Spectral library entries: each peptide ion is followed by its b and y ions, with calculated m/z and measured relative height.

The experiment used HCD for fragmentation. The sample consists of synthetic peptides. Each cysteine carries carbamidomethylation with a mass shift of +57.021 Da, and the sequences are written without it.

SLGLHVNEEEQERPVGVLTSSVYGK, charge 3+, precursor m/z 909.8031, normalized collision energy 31
147.113: 32 = y1
201.123: 26 = b2
204.134: 93 = y2
258.145: 66 = b3
367.198: 100 = y3
466.266: 13 = y4
508.288: 51 = b5
553.298: 10 = y5
607.356: 45 = b6
640.330: 14 = y6
810.441: 12 = y15(2+)
887.940: 18 = b16(2+)
937.474: 47 = b17(2+)
979.484: 15 = b9
994.016: 32 = b18(2+)
1061.027: 87 = y19(2+)
1108.527: 13 = b10
1110.561: 70 = y20(2+)
1131.572: 20 = b21(2+)
1179.090: 38 = y21(2+)
1181.106: 31 = b22(2+)
1262.638: 19 = b23(2+)

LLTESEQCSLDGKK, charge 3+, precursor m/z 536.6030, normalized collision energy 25
147.113: 2 = y1
227.175: 17 = b2
328.223: 1 = b3
332.229: 1 = y3
447.256: 2 = y4
532.756: 2 = y9(2+)
560.340: 1 = y5
576.272: 9 = y10(2+)
640.793: 8 = y11(2+)
647.372: 1 = y6
673.340: 1 = b6
691.317: 100 = y12(2+)
747.859: 16 = y13(2+)
807.403: 1 = y7
1151.536: 1 = y10

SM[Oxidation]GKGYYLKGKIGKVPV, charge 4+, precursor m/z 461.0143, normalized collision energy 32
118.086: 12 = y1
215.139: 100 = y2
235.075: 8 = b2
292.096: 1 = b3
306.708: 3 = y6(2+)
314.207: 8 = y3
320.642: 1 = b6(2+)
346.906: 1 = y10(3+)
399.266: 4 = y8(2+)
401.260: 3 = y11(3+)
402.173: 2 = b7(2+)
420.191: 1 = b4
463.313: 11 = y9(2+)
474.622: 1 = y13(3+)
477.213: 2 = b5
499.324: 11 = y5
509.950: 6 = b14(3+)
517.320: 3 = y14(3+)
519.855: 6 = y10(2+)
536.328: 23 = y15(3+)
542.973: 12 = b15(3+)
575.324: 3 = b16(3+)
585.339: 6 = y16(3+)
601.387: 7 = y11(2+)
612.408: 5 = y6
615.321: 4 = b11(2+)
640.276: 6 = b6
682.919: 5 = y12(2+)
764.421: 1 = b14(2+)
797.524: 4 = y8
803.339: 4 = b7
916.423: 3 = b8
925.619: 1 = y9

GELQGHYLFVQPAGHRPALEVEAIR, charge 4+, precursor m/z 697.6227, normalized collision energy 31
175.119: 5 = y1
187.071: 4 = b2
288.203: 1 = y2
300.155: 2 = b3
359.240: 3 = y3
393.182: 2 = b7(2+)
449.725: 2 = b8(2+)
449.921: 1 = y12(3+)
488.283: 2 = y4
505.951: 17 = y14(3+)
523.259: 4 = b9(2+)
572.793: 2 = b10(2+)
577.338: 1 = y10(2+)
622.294: 3 = b6
636.822: 1 = b11(2+)
645.867: 2 = y11(2+)
674.378: 11 = y12(2+)
691.366: 1 = b19(3+)
709.897: 9 = y13(2+)
758.423: 100 = y14(2+)
768.418: 1 = y20(3+)
785.358: 4 = b7
810.417: 1 = b22(3+)
822.452: 11 = y15(2+)
867.806: 1 = y23(3+)
871.987: 3 = y16(2+)
898.442: 7 = b8
945.521: 2 = y17(2+)
997.568: 3 = y9
1002.063: 1 = y18(2+)
1045.510: 12 = b9
1144.579: 7 = b10
1272.637: 2 = b11

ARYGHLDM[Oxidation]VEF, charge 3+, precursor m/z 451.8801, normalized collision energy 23
166.086: 69 = y1
228.146: 1 = b2
295.129: 2 = y2
407.204: 13 = b7(2+)
448.230: 1 = b4
480.721: 88 = b8(2+)
530.256: 82 = b9(2+)
585.289: 4 = b5
594.777: 100 = b10(2+)
698.373: 4 = b6
813.400: 4 = b7
960.436: 3 = b8

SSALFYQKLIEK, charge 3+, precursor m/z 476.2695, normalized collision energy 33
147.113: 44 = y1
175.071: 59 = b2
246.108: 15 = b3
276.155: 36 = y2
359.193: 3 = b4
379.742: 2 = y6(2+)
389.239: 25 = y3
461.274: 45 = y7(2+)
502.324: 40 = y4
534.808: 100 = y8(2+)
591.350: 57 = y9(2+)
626.869: 51 = y10(2+)
630.419: 46 = y5
670.385: 23 = y11(2+)
758.477: 53 = y6
921.540: 84 = y7
1068.609: 52 = y8
1181.693: 2 = y9

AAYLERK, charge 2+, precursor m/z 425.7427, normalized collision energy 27
143.081: 33 = b2
147.113: 8 = y1
303.214: 19 = y2
306.145: 22 = b3
354.706: 100 = y5(2+)
390.224: 38 = y6(2+)
432.257: 36 = y3
545.341: 60 = y4
708.404: 83 = y5
779.441: 10 = y6

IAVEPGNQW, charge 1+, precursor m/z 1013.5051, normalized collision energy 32
185.128: 9 = b2
205.097: 1 = y1
284.197: 6 = b3
333.156: 7 = y2
413.239: 4 = b4
447.199: 3 = y3
504.220: 2 = y4
567.314: 1 = b6
601.273: 100 = y5
681.357: 2 = b7
730.315: 3 = y6
809.415: 2 = b8

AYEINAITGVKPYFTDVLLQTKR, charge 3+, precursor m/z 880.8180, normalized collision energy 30
175.119: 22 = y1
235.108: 81 = b2
364.150: 84 = b3
379.748: 4 = y6(2+)
404.262: 6 = y3
429.282: 4 = y7(2+)
477.234: 14 = b4
532.320: 16 = y4
591.277: 8 = b5
645.404: 22 = y5
662.314: 22 = b6
710.877: 4 = b13(2+)
740.912: 25 = y12(2+)
758.488: 23 = y6
775.398: 8 = b7
804.959: 39 = y13(2+)
857.557: 14 = y7
883.004: 37 = y15(2+)
933.528: 90 = y16(2+)
972.584: 13 = y8
990.070: 71 = y17(2+)
1025.588: 49 = y18(2+)
1073.631: 23 = y9
1082.610: 100 = y19(2+)
1139.152: 37 = y20(2+)
1203.673: 37 = y21(2+)
1220.700: 11 = y10
1383.763: 7 = y11
1480.816: 90 = y12
1608.911: 11 = y13

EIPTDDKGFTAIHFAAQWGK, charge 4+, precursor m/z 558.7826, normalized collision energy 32
147.113: 17 = y1
204.134: 22 = y2
243.134: 19 = b2
390.214: 22 = y3
404.211: 3 = y7(2+)
472.741: 45 = y8(2+)
502.240: 6 = b9(2+)
518.272: 6 = y4
521.281: 9 = y14(3+)
529.283: 6 = y9(2+)
559.623: 20 = y15(3+)
564.801: 7 = y10(2+)
589.309: 20 = y5
597.965: 16 = y16(3+)
615.325: 18 = y11(2+)
631.648: 38 = y17(3+)
660.346: 47 = y6
663.999: 100 = y18(3+)
688.859: 6 = y12(2+)
717.370: 24 = y13(2+)
781.417: 12 = y14(2+)
786.888: 3 = b14(2+)
807.415: 45 = y7
838.931: 10 = y15(2+)
896.444: 13 = y16(2+)
944.474: 21 = y8
946.968: 9 = y17(2+)
1057.558: 3 = y9

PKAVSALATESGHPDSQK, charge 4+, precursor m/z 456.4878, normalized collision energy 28
147.113: 12 = y1
226.155: 11 = b2
275.171: 1 = y2
277.668: 7 = b6(2+)
287.645: 13 = y5(2+)
297.192: 7 = b3
334.211: 8 = b7(2+)
356.175: 9 = y6(2+)
362.203: 15 = y3
362.500: 8 = y10(3+)
369.729: 1 = b8(2+)
384.685: 4 = y7(2+)
396.261: 6 = b4
428.201: 49 = y8(2+)
477.230: 4 = y4
483.293: 5 = b5
492.723: 34 = y9(2+)
543.247: 100 = y10(2+)
554.330: 60 = b6
574.283: 71 = y5
578.765: 97 = y11(2+)
635.307: 12 = y12(2+)
667.414: 25 = b7
711.342: 6 = y6
738.451: 9 = b8
768.363: 9 = y7
855.396: 29 = y8
984.438: 9 = y9

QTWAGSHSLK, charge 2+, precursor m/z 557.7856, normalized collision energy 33
147.113: 76 = y1
230.114: 24 = b2
260.197: 13 = y2
347.229: 30 = y3
484.288: 18 = y4
571.320: 17 = y5
628.341: 97 = y6
699.378: 96 = y7
885.458: 100 = y8
968.458: 12 = b9
986.505: 16 = y9